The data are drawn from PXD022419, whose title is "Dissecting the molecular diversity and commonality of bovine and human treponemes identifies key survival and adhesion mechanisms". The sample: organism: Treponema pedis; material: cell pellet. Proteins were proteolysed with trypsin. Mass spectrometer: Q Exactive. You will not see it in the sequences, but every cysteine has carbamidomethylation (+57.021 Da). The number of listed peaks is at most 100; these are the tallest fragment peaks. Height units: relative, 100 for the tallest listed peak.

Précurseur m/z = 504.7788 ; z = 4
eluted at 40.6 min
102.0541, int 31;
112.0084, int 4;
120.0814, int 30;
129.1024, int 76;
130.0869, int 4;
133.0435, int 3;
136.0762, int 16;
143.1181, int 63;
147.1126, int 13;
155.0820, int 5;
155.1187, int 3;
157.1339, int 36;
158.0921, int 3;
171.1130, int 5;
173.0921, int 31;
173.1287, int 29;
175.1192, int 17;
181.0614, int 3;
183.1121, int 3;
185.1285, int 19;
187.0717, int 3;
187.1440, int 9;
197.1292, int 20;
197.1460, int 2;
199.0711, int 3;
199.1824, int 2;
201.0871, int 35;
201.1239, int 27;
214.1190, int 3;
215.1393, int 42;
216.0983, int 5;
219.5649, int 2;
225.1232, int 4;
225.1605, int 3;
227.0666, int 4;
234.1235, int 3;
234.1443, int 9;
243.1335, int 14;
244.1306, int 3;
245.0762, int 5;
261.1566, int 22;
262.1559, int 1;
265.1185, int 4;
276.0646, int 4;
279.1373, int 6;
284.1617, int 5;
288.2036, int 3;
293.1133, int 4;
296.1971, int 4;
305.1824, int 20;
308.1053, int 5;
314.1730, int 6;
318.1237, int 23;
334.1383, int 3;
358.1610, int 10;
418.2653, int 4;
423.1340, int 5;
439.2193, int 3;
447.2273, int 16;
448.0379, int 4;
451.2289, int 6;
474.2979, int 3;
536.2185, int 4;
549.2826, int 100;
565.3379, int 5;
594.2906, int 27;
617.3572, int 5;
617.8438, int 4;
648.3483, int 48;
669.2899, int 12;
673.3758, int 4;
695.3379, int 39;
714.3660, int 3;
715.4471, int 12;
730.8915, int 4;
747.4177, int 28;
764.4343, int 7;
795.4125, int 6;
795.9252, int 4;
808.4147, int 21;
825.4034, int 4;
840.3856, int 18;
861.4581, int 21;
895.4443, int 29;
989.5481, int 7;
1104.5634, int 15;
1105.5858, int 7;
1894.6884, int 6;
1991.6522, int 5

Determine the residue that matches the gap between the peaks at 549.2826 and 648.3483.
A residue mass of 99.0684, that of valine (V), matches the observed gap of 99.0657.

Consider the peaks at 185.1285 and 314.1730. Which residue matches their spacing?
Peak-to-peak difference 129.0445; matches glutamate (E), residue mass 129.0426.

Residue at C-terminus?
Arginine, R.

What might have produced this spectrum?
IAEIEDLKDKNVVTICR, 0.99

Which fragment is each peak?
m/z 102.0541: immonium E
m/z 133.0435: immonium C(cam)
m/z 157.1339: a2
m/z 158.0921: y1-NH3
m/z 175.1192: y1
m/z 185.1285: b2
m/z 314.1730: b3
m/z 318.1237: y2-NH3
m/z 358.1610: internal-IED
m/z 549.2826: y4
m/z 648.3483: y5
m/z 673.3758: y11²⁺
m/z 730.8915: y12²⁺
m/z 747.4177: y6
m/z 795.4125: y13²⁺
m/z 861.4581: y7
m/z 989.5481: y8
m/z 1104.5634: y9
Likely interfering peptide: LSLTFGENK, charge 2, m/z 504.77; its peaks: y1 147.1126, b2 201.1239, y2 261.1566, y5 594.2906, y6 695.3379, y7 808.4147, y8 895.4443